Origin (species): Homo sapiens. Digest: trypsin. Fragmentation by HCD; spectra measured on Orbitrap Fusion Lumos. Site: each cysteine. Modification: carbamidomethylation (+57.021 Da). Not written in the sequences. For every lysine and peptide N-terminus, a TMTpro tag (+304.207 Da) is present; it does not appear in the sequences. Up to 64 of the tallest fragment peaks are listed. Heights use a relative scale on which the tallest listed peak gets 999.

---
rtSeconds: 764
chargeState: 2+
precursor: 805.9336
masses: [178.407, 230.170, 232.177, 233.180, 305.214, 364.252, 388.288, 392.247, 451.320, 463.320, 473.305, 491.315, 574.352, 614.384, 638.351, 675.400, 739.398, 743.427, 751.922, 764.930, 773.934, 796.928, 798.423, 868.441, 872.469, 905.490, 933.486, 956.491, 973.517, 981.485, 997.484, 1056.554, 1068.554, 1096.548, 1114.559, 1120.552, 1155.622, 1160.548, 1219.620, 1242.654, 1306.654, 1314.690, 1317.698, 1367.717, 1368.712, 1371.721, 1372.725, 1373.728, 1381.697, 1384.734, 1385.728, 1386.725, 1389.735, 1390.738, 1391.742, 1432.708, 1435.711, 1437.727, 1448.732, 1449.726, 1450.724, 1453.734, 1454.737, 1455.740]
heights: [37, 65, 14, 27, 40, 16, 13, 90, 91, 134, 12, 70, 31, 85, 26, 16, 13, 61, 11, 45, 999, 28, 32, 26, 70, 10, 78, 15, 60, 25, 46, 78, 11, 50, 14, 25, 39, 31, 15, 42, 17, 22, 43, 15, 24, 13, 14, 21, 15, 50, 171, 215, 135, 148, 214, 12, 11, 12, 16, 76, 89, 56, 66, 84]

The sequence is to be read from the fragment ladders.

Taking the precursor at m/z 805.9336 with its charge of 2+, we get a neutral mass of 1609.853 Da.

We read the y series from the C-terminus, starting from water plus a proton (19.018):
y1 451.320: +432.302 = K(+304.21)
y2 614.384: +163.064 = Y
y3 743.427: +129.043 = E
y4 872.469: +129.042 = E
y5 973.517: +101.048 = T
y6 1120.552: +147.035 = M(+15.99)
y7 1219.620: +99.068 = V
Step from the last y ion to MH+: 391.24 = S with the terminal +304.21

b series, read from the N-terminus, starting from a proton (1.007):
b1 392.247: +391.240 = S with the terminal +304.21
b2 491.315: +99.068 = V
b3 638.351: +147.036 = M(+15.99)
b4 739.398: +101.047 = T
b5 868.441: +129.043 = E
b6 997.484: +129.043 = E
b7 1160.548: +163.064 = Y
(MH+ - H2O) less the final b ion: 432.30 = K(+304.21)

SVM[+15.9949]TEEYK is the matched peptide, and its calculated mass is 1609.852 Da.

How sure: 99%
Peak identities: {"intact tag": 305.214, "a1": 364.252, "b1": 392.247, "y1": 451.320, "a2": 463.320, "b2-H2O": 473.305, "b2": 491.315, "b3-CH4SO": 574.352, "y2": 614.384, "b3": 638.351, "b4-CH4SO": 675.400, "b4": 739.398, "y3": 743.427, "parent-CH4SO²⁺": 773.934, "parent-H2O²⁺": 796.928, "b5": 868.441, "y4": 872.469, "b6-CH4SO": 933.486, "y5-NH3": 956.491, "y5": 973.517, "b6": 997.484, "y6-CH4SO": 1056.554, "b7-CH4SO": 1096.548, "y6": 1120.552, "y7-CH4SO": 1155.622, "b7": 1160.548, "y7": 1219.620}